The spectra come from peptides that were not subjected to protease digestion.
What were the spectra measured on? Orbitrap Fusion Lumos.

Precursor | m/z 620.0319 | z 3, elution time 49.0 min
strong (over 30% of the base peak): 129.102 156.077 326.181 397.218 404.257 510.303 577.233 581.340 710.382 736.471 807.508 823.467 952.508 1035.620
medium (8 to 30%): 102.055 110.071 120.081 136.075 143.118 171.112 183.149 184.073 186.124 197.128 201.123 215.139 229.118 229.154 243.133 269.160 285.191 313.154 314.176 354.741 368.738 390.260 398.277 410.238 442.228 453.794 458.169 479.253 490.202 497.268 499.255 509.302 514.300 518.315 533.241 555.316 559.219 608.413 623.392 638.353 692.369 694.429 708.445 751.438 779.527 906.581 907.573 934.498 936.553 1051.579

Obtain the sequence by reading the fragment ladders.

A neutral mass of 1857.074 Da follows from the precursor at m/z 620.0319 with charge 3+.

With water plus a proton (19.018) as the starting point, the y ladder from the C-terminus reads:
y1 156.077: +137.059 = H
y2 269.160: +113.083 = L/I
y3 326.181: +57.021 = G
y4 397.218: +71.037 = A
y5 510.303: +113.085 = L/I
y6 581.340: +71.037 = A
y7 710.382: +129.042 = E
y8 823.467: +113.085 = L/I
y9 952.508: +129.041 = E
y10 1051.579: +99.071 = V
From the end of the y ladder to the whole peptide (MH+): 806.50 = a stretch of undetermined residues

The b-ion series, read from the N-terminus, with a start of 1.007 (one proton):
b ion 285.191: +284.184 = possibly K + R
b ion 398.277: +113.086 = L/I
b ion 608.413: +210.136 = possibly L/I + P
b ion 736.471: +128.058 = possibly Q, or A + G
b ion 807.508: +71.037 = A
b ion 906.581: +99.073 = V
b ion 1035.620: +129.039 = E

That gives {284.184}L{210.136}{128.058}AVELEALAGLH; these steps do not settle the rest. L stands for leucine or isoleucine, which have the same mass.

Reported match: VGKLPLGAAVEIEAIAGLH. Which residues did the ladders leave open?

The gap of 284.184 is VGK, calculated 284.185.
The gap of 210.136 is PL, calculated 210.137.
The gap of 128.058 is GA, calculated 128.059.
The whole peptide comes to 1857.072 Da, against 1857.074 measured.

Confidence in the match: 99%
Peaks accounted for: 156.077: y1 | 269.160: y2 | 326.181: y3 | 397.218: y4 | 510.303: y5 | 581.340: y6 | 710.382: y7 | 823.467: y8 | 952.508: y9 | 1051.579: y10 | 285.191: b3 | 398.277: b4 | 608.413: b6 | 736.471: b8 | 368.738: b8 2+ | 807.508: b9 | 404.257: b9 2+ | 906.581: b10 | 453.794: b10 2+ | 1035.620: b11 | 518.315: b11 2+ | 692.369: y7-H2O | 934.498: y9-H2O | 509.302: b11-H2O 2+ | 129.102: a2 | 143.118: int. LG-CO | 171.112: int. LG | 186.124: int. GK | 201.123: int. VE-CO | 215.139: int. EI-CO | 229.118: int. VE | 243.133: int. EI | 410.238: int. PLGAA | 102.055: immonium E | 110.071: immonium H